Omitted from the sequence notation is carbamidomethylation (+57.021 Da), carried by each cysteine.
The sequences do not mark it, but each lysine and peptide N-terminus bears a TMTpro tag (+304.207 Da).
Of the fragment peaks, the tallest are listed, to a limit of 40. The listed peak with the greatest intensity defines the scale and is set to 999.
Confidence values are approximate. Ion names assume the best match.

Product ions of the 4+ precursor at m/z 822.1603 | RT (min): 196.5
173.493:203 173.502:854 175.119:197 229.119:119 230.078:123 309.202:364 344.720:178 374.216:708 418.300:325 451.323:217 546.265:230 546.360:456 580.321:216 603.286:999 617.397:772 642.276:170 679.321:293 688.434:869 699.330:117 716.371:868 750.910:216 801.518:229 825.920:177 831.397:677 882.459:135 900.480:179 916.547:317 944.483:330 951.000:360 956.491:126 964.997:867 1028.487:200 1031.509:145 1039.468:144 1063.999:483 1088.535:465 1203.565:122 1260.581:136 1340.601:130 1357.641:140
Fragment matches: 175.12 [y1]; 229.12 [int. LD]; 230.08 [int. DN]; 374.22 [y4]; 418.30 [b1]; 546.27 [y6]; 546.36 [b2]; 603.29 [y7]; 617.40 [b3]; 679.32 [y15(2+)]; 688.43 [b4]; 716.37 [y8]; 750.91 [b12(2+)]; 801.52 [b5]; 831.40 [y9]; 900.48 [b15(2+)]; 916.55 [b6]; 944.48 [y10]; 956.49 [b16-NH3(2+)]; 965.00 [b16(2+)]; 1028.49 [y22(2+)]; 1031.51 [y11]; 1064.00 [y23(2+)]; 1088.54 [y12]; 1203.57 [y13]; 1260.58 [y14]; 1340.60 [y15-NH3]; 1357.64 [y15]
Match: LQAALDNEAGGRPAMEPGN[Deamidated]GSLDLGGDAAGR [0.99]
PTMs: deamidation on N19 | Elemental formula: C129[13C]7H222N40[15N]2O50S | Calculated mass: 3284.6016 Da | Intensity explained: 77% | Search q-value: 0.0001 | Species: Mus musculus | Residues the ladder does not order: N7-E8, G10-R12, P13-M15, G26-D27, A28-G30

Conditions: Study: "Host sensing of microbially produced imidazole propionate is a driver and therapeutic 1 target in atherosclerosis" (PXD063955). In terms of species, the sample is from Mus musculus. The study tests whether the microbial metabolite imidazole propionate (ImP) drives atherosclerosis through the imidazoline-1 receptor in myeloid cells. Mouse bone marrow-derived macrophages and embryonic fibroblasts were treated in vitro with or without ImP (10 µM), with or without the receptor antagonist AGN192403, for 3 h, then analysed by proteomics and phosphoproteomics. Digestion protease: trypsin. Fragmentation was carried out by HCD, with Orbitrap Fusion as the instrument.